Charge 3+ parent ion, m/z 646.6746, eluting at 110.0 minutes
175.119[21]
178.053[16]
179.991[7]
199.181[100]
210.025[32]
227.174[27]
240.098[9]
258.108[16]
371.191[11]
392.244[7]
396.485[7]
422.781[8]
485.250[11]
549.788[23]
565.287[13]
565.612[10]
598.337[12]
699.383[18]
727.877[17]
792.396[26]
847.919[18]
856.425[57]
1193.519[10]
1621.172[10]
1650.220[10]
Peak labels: 175.119 (y1 +R); 485.250 (y3 +FY); 598.337 (y4 +L); 699.383 (y5 +T); 549.788 (y8++ +RNE); 727.877 (y11++ +LQD); 792.396 (y12++ +E); 856.425 (y13++ +Q); 227.174 (b2 +LL); 199.181 (a2); 240.098 (int QE-H2O); 258.108 (int QE); 371.191 (int LQE)
Peptide call: LLQELQDRNETLFYR [99%]
Molecular formula: C86H136N24O27
Calculated monoisotopic mass: 1937.0007 Da
Mass error: +0.7 ppm
Matched intensity: 70%
Backbone bonds with an ion: 8 of 14
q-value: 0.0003
Precursor neutral mass: 1937.002 Da
Order taken from the database: L5-D7, R8-E10, F13-Y14

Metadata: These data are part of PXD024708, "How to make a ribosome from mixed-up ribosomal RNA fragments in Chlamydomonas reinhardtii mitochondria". Source organism: Chlamydomonas reinhardtii. Digestion protease: trypsin. Data acquired on Q Exactive.